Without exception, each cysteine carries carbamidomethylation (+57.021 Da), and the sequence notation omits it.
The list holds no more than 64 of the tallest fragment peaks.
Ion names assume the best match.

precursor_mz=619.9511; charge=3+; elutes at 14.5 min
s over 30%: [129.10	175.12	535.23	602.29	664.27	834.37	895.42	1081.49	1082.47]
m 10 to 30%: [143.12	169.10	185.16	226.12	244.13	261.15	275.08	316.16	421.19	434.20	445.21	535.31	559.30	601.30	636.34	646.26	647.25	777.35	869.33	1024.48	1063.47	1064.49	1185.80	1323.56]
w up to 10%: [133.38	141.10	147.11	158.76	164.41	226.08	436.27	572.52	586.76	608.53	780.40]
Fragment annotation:
m/z 147.11: y1 +K
m/z 261.15: y2 +N
m/z 421.19: y3 +C
m/z 535.23: y4 +N
m/z 664.27: y5 +E
m/z 777.35: y6 +I
m/z 834.37: y7 +G
m/z 1323.56: y12
m/z 636.34: b6
m/z 780.40: b8 +SG
m/z 895.42: b9 +D
m/z 1024.48: b10 +E
m/z 1081.49: b11 +G
m/z 129.10: y1-H2O
m/z 244.13: y2-NH3
m/z 646.26: y5-H2O
m/z 647.25: y5-NH3
m/z 1063.47: b11-H2O
m/z 185.16: a2
m/z 275.08: int NC
Rank 1: VLNHATSGDEGIENCNK
Probability correct: 0.99
Other contenders: none in contention
Formula: C74H120N24O30S
Calculated monoisotopic mass: 1856.8323 Da
Mass error: -0.4 ppm
Matched intensity: 52%
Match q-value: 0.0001
Species: Caenorhabditis elegans
Precursor neutral mass: 1856.831 Da

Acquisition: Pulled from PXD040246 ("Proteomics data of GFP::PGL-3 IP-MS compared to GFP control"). The sample was prepared from Caenorhabditis elegans. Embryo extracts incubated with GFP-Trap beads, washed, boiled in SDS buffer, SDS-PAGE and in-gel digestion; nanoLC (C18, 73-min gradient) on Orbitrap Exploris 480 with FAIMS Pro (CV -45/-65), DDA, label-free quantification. Sample details: material: embryos; treatment: heat stress (26 °C); extract: GFP-Trap immunoprecipitation. Proteins were digested with trypsin. Fragment spectra were generated by HCD and measured on Orbitrap Exploris 480.